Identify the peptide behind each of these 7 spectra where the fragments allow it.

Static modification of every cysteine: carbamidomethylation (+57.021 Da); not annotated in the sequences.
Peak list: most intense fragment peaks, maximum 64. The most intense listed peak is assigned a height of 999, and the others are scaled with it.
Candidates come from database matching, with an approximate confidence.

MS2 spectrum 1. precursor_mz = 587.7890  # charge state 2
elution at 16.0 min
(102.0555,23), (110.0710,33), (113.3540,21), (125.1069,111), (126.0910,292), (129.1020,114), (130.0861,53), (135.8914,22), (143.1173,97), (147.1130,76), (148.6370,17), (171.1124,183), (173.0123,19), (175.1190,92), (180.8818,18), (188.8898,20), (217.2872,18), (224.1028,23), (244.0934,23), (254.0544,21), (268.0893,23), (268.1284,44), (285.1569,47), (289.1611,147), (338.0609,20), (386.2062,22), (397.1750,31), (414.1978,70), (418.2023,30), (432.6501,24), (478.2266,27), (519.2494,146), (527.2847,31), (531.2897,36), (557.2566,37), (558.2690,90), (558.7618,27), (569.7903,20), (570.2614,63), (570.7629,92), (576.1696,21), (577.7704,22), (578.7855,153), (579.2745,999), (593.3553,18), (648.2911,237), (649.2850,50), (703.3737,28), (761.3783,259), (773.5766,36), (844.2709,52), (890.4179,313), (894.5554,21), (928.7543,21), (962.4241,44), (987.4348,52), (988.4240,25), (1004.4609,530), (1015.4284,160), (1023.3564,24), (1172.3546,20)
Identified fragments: 175.1190 y1+ +R, 289.1611 y2+ +N, 418.2023 y3+ +E, 519.2494 y4+ +T, 648.2911 y5+ +E, 761.3783 y6+ +L, 890.4179 y7+ +E, 1004.4609 y8+ +N, 171.1124 b1+ +[+42.0106]-K, 285.1569 b2+ +N, 414.1978 b3+ +E, 527.2847 b4+ +L, 987.4348 y8-NH3+, 268.1284 b2-NH3+, 397.1750 b3-NH3+, 143.1173 a1+, 386.2062 a3+, 578.7855 parent-H2O++, 579.2745 parent-NH3++, 244.0934 NE internal, 102.0555 imm(E)
Interpretation: [+42.0106]-KNELETENR
Match confidence: 99%
Other contenders: nothing close
Modified residues: acetylation on the N-terminus
Molecular formula: C47H79N15O20
Calculated monoisotopic mass: 1173.5626 Da
Explained intensity: 65%

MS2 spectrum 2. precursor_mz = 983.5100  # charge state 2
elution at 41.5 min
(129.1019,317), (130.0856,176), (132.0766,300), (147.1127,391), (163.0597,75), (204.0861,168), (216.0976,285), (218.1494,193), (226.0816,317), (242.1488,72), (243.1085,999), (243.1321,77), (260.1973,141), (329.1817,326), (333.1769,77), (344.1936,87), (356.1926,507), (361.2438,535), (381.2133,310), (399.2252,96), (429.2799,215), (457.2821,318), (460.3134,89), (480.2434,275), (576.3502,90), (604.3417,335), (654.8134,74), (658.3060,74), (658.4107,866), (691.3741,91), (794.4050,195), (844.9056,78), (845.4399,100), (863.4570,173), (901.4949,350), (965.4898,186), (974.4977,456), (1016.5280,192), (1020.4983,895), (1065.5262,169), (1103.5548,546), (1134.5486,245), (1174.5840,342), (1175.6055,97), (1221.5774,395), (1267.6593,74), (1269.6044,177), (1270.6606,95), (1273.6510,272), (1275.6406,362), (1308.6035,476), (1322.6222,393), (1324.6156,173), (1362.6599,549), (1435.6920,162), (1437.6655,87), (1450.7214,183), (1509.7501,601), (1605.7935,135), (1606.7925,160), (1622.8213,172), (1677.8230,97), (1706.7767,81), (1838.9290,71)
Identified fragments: 147.1127 y1+ +K, 260.1973 y2+ +I, 361.2438 y3+ +T, 460.3134 y4+ +V, 658.4107 y6+ +PT, 901.4949 y8+ +NQ[+0.9840], 1016.5280 y9+ +D, 1103.5548 y10+ +S, 1174.5840 y11+ +A, 1275.6406 y12+ +T, 1362.6599 y13+ +S, 1509.7501 y14+ +F, 1622.8213 y15+ +I, 344.1936 b3+ +KSQ, 457.2821 b4+ +I, 604.3417 b5+ +F, 691.3741 b6+ +S, 863.4570 b8+ +TA, 1065.5262 b10+ +SD, 1308.6035 b12+ +NQ[+0.9840], 654.8134 b12++, 1605.7935 b15+ +PTV, 129.1019 y1-H2O+, 130.0856 y1-NH3+, 845.4399 b8-H2O+, 844.9056 b16-H2O++, 429.2799 a4+, 576.3502 a5+, 974.4977 parent-H2O++, 216.0976 SQ internal, 242.1488 QI internal, 329.1817 SQI internal, 399.2252 PTVT internal, 1606.7925 b15+ isotope
Interpretation: KSQIFSTASDNQ[+0.9840]PTVTIK
Match confidence: 80%
Other contenders: KSQIFSTASDN[+0.9840]QPTVTIK [20%]
These differ only in where the modification sits.

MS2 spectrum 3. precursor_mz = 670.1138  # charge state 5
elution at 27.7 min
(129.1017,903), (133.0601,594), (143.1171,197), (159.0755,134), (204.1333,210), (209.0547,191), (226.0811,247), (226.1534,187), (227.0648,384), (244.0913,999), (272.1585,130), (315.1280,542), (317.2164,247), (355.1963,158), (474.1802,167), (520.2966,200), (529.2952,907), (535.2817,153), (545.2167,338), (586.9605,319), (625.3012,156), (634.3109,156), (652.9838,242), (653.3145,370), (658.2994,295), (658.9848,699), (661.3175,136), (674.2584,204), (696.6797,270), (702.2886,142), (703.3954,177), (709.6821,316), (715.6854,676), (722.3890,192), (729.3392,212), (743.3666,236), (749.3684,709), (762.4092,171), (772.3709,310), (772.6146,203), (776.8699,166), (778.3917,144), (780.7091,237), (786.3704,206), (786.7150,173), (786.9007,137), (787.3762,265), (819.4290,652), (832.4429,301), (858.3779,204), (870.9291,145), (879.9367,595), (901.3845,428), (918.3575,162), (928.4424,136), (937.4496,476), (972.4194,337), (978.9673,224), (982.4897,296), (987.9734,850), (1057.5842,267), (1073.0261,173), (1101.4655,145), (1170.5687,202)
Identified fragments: 204.1333 y2+ +GK, 317.2164 y3+ +L, 703.3954 y6+ +EEK, 832.4429 y7+ +E, 1057.5842 y9+ +PK, 529.2952 y9++, 722.3890 y12++ +KEE, 786.9007 y13++ +E, 879.9367 y15++ +GE, 586.9605 y15+++, 937.4496 y16++ +D, 625.3012 y16+++, 987.9734 y17++ +T, 658.9848 y17+++, 696.6797 y18+++ +L, 1073.0261 y19++ +G, 715.6854 y19+++, 749.3684 y20+++ +T, 244.0913 b2+ +DQ, 315.1280 b3+ +A, 901.3845 b8+, 972.4194 b9+ +A, 1101.4655 b10+ +E, 129.1017 y1-H2O+, 778.3917 y13-NH3++, 870.9291 y15-H2O++, 928.4424 y16-H2O++, 978.9673 y17-H2O++, 226.0811 b2-H2O+, 227.0648 b2-NH3+, 159.0755 TG internal, 226.1534 PK internal, 272.1585 TGL internal, 355.1963 EPK internal, 474.1802 KDDD internal
Interpretation: DQALKDDDAETGLTDGEEKEEPKEEEKLGK
Match confidence: 99%
Other contenders: nothing close
Modified residues: none
Molecular formula: C138H224N36O60
Calculated monoisotopic mass: 3345.5583 Da
Explained intensity: 64%

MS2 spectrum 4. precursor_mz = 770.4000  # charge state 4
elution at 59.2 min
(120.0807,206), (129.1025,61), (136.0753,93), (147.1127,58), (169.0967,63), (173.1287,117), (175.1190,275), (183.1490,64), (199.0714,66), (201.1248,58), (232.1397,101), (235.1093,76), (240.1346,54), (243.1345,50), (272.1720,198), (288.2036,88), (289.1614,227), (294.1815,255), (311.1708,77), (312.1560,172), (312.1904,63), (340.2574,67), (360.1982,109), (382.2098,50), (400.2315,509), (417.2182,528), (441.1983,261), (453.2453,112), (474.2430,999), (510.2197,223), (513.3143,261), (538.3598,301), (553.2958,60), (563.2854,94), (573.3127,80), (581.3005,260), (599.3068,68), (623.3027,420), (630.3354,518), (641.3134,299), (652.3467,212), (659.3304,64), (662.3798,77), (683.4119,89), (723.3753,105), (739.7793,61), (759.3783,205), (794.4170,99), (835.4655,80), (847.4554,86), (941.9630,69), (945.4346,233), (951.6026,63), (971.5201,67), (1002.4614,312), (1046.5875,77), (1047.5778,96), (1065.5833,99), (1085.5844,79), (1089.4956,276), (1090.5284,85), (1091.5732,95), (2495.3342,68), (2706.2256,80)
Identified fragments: 175.1190 y1+ +R, 232.1397 y2+ +G, 289.1614 y3+ +G, 360.1982 y4+ +A, 417.2182 y5+ +G, 474.2430 y6+ +G, 573.3127 y7+ +V, 630.3354 y8+ +G, 759.3783 y9+ +E, 945.4346 y11+ +GE, 1002.4614 y12+ +G, 1089.4956 y13+ +S, 941.9630 y24++, 659.3304 b6+, 199.0714 b2-H2O+, 312.1560 b3-H2O+, 441.1983 b4-H2O+, 641.3134 b6-H2O+, 1065.5833 b10-H2O+, 169.0967 PA internal, 173.1287 SL-CO internal, 201.1248 SL internal, 240.1346 PAA internal, 243.1345 LE internal, 294.1815 PLT-H2O internal, 311.1708 PAAA internal, 312.1904 PLT internal, 382.2098 PAAAA internal, 453.2453 PAAAAA internal, 538.3598 PLTLL internal
Interpretation: [+42.0106]-SSLESIPLTLLPAAAAAGAAAASGGEEGVGGAGGR
Match confidence: 90%
Other contenders: nothing close
Modified residues: acetylation on the N-terminus
Molecular formula: C130H216N38O48
Calculated monoisotopic mass: 3077.5629 Da
Explained intensity: 58%

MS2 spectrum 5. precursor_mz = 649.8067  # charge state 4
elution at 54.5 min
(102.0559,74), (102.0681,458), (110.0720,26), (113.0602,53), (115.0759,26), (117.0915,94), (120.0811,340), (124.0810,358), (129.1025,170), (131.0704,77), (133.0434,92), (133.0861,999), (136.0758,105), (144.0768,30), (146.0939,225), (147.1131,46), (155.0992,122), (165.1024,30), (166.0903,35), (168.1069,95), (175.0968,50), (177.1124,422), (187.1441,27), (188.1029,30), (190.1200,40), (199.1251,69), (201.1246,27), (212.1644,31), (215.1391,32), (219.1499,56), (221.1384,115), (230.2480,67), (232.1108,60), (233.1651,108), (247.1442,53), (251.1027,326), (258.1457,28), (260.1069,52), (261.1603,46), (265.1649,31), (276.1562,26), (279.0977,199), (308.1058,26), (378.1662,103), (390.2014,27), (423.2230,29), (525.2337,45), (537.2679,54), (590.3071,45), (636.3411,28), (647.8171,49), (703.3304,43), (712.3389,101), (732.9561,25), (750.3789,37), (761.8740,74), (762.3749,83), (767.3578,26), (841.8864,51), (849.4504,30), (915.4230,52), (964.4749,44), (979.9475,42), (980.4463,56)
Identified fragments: 147.1131 y1+ +K, 276.1562 y2+ +E, 423.2230 y3+ +F, 537.2679 y4+ +N, 636.3411 y5+ +V, 750.3789 y6+ +N, 849.4504 y7+ +V, 964.4749 y8+ +D, 590.3071 y10++ +SK, 647.8171 y11++ +D, 712.3389 y12++ +E, 761.8740 y13++ +V, 841.8864 y14++ +C, 915.4230 y15++ +F, 979.9475 y16++ +E, 279.0977 b2+ +DY, 378.1662 b3+ +V, 525.2337 b4+ +F, 767.3578 b6+ +IE, 129.1025 y1-H2O+, 258.1457 y2-H2O+, 703.3304 y12-H2O++, 251.1027 a2+, 390.2014 FIE internal, 102.0559 imm(E), 120.0811 imm(F), 133.0434 imm(C(cam)), 136.0758 imm(Y), 762.3749 y13++ isotope, 980.4463 y16++ isotope
Interpretation: DYVFIEFCVEDSKDVNVNFEK
Match confidence: 99%
Other contenders: nothing close
Modified residues: only the fixed ones
Molecular formula: C117H170N26O39S
Calculated monoisotopic mass: 2595.1839 Da
Explained intensity: 38%

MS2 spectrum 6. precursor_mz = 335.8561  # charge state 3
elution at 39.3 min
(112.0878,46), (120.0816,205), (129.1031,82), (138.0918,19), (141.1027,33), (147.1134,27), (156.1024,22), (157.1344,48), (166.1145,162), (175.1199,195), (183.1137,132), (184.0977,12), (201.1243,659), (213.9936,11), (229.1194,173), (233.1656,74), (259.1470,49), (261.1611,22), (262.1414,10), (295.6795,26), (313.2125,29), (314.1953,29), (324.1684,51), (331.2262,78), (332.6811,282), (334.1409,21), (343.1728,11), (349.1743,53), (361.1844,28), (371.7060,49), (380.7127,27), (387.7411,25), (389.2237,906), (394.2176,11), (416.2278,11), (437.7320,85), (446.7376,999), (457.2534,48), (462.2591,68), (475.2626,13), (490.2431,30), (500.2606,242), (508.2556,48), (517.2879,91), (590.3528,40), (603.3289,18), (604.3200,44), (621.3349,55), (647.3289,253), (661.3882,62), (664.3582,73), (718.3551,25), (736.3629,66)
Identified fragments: 175.1199 y1+ +R, 166.1145 y2++ +R, 517.2879 y4+ +GE, 259.1470 y4++, 664.3582 y5+ +F, 332.6811 y5++, 389.2237 y6++ +L, 446.7376 y7++ +D, 229.1194 b2+ +LD, 416.2278 b7++, 313.2125 y2-H2O+, 314.1953 y2-NH3+, 500.2606 y4-NH3+, 647.3289 y5-NH3+, 324.1684 y5-NH3++, 380.7127 y6-NH3++, 437.7320 y7-H2O++, 201.1243 a2+, 233.1656 LF-CO internal, 261.1611 LF internal, 334.1409 FGE internal, 343.1728 GER internal, 490.2431 FGER internal, 112.0878 imm(R-NH3), 120.0816 imm(F)
Interpretation: LDLFGERR
Match confidence: 99%
Other contenders: nothing close
Modified residues: none
Molecular formula: C44H72N14O13
Calculated monoisotopic mass: 1004.5403 Da
Explained intensity: 80%

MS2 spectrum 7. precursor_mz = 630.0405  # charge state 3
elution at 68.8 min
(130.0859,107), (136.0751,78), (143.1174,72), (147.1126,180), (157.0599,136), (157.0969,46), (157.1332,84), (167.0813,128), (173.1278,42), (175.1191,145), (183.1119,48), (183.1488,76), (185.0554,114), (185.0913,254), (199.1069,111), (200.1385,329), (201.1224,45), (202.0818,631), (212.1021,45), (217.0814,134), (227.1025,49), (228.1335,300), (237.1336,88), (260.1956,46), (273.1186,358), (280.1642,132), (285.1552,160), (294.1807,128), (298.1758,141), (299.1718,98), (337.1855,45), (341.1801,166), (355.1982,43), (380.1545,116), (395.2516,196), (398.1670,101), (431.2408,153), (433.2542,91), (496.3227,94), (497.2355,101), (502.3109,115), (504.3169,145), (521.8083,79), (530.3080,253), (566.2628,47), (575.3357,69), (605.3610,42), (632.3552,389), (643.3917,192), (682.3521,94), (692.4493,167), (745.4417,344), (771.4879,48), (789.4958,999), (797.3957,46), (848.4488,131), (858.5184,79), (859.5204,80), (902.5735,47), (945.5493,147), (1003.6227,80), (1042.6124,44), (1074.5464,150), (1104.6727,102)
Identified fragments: 147.1126 y1+ +K, 260.1956 y2+ +I, 496.3227 y4+ +HV, 692.4493 y6+ +PV, 789.4958 y7+ +P, 395.2516 y7++, 902.5735 y8+ +L, 1003.6227 y9+ +T, 1104.6727 y10+ +T, 202.0818 b2+ +SN, 273.1186 b3+ +A, 130.0859 y1-NH3+, 185.0554 b2-NH3+, 285.1552 NIG internal, 294.1807 PPV internal, 299.1718 NAI internal, 431.2408 PPVH internal, 433.2542 PVHV internal, 530.3080 PPVHV internal, 643.3917 PPVHVI internal
Interpretation: SNAINIGLTTLPPVHVIK via the M+1 peak
Match confidence: 90%
Other contenders: nothing close
Modified residues: none
Molecular formula: C86H147N23O24
Calculated monoisotopic mass: 1886.0989 Da
Explained intensity: 45%

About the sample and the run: The sample under study is from Homo sapiens. Proteins were digested with trypsin. Note that fragmentation was by HCD.